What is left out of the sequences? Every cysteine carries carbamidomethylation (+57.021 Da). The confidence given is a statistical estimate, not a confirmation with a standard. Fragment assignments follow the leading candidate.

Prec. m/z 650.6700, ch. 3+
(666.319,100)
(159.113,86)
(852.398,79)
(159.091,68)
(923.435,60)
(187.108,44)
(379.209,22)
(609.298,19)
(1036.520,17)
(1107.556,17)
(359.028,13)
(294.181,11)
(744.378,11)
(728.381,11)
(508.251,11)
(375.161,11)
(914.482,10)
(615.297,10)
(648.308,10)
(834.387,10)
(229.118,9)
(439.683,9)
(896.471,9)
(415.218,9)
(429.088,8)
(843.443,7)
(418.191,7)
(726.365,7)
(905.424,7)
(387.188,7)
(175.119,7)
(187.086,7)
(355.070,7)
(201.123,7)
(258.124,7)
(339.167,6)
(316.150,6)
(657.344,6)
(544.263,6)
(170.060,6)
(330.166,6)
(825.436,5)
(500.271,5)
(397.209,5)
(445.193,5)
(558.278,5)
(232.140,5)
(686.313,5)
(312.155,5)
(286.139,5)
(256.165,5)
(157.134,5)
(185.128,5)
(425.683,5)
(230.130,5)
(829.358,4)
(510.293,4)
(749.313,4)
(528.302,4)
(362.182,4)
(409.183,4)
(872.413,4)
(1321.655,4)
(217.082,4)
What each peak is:
int(AI-CO) 157.13
immonium W 159.09
a2 159.11
y1 175.12
int(AI) 185.13
b2 187.11
int(LD-CO) 201.12
int(TD) 217.08
int(LD) 229.12
int(AW-CO) 230.13
y2 232.14
int(AIA) 256.17
int(AW) 258.12
int(DVA) 286.14
int(DLT-H2O) 312.16
int(TDV) 316.15
int(DLT) 330.17
y3-NH3 362.18
y3 379.21
int(TDVA) 387.19
b4-H2O 397.21
b4 415.22
y7-NH3++ 418.19
int(DLTD) 445.19
y4 508.25
b5-H2O 510.29
b5 528.30
y5 609.30
y6-H2O 648.31
y6 666.32
b7-H2O 726.37
b7 744.38
b8-H2O 825.44
y7-H2O 834.39
b8 843.44
y7 852.40
b9-H2O 896.47
y8-H2O 905.42
b9 914.48
y8 923.44
y9 1036.52
y10 1107.56
y12 1321.66
Leading candidate: SVLDLTDVAIAWGTEFGR - firm, 99%
Calculated monoisotopic mass: 1948.9894 Da
Matched intensity: 83%
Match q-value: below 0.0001
Neutral mass: 1948.988 Da
Residues whose order the peaks leave open: S1-V2, L3-D4

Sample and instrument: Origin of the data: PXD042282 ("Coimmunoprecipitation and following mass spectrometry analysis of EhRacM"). Taxon: Entamoeba histolytica HM-1:IMSS. Conditions of this sample: strain: HM-1:IMSS; material: trophozoites; genotype: empty vector (pEhEx-HA mock); treatment: DSP crosslinking; medium: BIS medium; extract: anti-HA co-immunoprecipitation eluate. Protease: trypsin. The measurements were made on Orbitrap Fusion Lumos.